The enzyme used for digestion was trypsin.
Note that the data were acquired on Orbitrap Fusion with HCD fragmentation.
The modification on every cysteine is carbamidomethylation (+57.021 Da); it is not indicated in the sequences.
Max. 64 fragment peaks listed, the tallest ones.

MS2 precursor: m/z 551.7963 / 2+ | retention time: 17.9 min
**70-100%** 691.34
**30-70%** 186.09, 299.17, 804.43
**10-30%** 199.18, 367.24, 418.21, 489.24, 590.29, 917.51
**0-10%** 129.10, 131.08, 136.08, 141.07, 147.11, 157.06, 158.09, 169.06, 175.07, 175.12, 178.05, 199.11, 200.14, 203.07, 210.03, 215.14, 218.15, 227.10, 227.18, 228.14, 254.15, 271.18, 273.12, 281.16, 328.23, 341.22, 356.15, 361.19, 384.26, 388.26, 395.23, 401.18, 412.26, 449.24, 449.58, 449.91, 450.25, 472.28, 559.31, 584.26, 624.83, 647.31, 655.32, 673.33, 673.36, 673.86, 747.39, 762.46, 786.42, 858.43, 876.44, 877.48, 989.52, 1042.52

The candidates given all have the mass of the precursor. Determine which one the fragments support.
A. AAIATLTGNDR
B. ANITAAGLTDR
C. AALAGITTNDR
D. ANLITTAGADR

Select D (ANLITTAGADR).

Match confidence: firm, 99%
Assigned peaks: y1 at 175.12 | y3 at 361.19 | y4 at 418.21 | y5 at 489.24 | y6 at 590.29 | y7 at 691.34 | y8 at 804.43 | y9 at 917.51 | b2 at 186.09 | b3 at 299.17 | b4 at 412.26 | y2-NH3 at 273.12 | y4-NH3 at 401.18 | y7-H2O at 673.33 | y8-H2O at 786.42 | y9-H2O(2+) at 450.25 | b2-NH3 at 169.06 | b3-H2O at 281.16 | b4-NH3 at 395.23 | a2 at 158.09 | a3 at 271.18 | a4 at 384.26 | internal LI-CO at 199.18 | internal NL-CO at 200.14 | internal IT at 215.14 | internal LI at 227.18 | internal NL at 228.14 | internal LIT at 328.23 | internal NLI at 341.22